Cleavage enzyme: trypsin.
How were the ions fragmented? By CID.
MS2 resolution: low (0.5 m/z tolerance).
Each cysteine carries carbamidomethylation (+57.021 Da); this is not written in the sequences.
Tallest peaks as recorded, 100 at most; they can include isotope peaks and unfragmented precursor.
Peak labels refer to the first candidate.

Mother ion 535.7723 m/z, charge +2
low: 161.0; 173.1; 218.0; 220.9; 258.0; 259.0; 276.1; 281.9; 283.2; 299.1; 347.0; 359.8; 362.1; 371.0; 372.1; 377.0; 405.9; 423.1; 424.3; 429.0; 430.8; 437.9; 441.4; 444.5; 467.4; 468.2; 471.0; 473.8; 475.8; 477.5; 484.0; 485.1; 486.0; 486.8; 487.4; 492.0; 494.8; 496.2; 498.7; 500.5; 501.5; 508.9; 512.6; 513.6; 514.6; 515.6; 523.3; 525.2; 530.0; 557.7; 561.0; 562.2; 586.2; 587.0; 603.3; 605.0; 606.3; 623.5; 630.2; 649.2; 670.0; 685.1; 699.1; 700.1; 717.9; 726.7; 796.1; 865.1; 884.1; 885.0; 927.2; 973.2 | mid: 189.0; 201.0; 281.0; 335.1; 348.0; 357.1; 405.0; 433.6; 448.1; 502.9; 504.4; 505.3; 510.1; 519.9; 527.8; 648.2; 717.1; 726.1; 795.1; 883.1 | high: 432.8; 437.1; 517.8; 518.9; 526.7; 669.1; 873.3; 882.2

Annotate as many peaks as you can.
a(2)+ = 161.0 | b(2)+ = 189.0 | y(2)-NH3+ = 201.0 | y(2)+ = 218.0 | y(5)++ = 281.0 | b(4)-H2O+ = 405.0 | b(4)-H2O+ isotope = 405.9 | b(4)+ = 423.1 | y(8)-H2O++ = 432.8 | y(4)+ = 448.1 | y(9)++ = 485.1 | b(5)-H2O+ = 492.0 | b(5)+ = 510.1 | p-H2O++ = 526.7 | y(6)-H2O+ = 630.2 | y(6)+ = 648.2 | y(6)+ isotope = 649.2 | y(8)+ = 882.2 | y(8)+ isotope = 883.1

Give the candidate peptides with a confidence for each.
TSSFSLTEAK 99%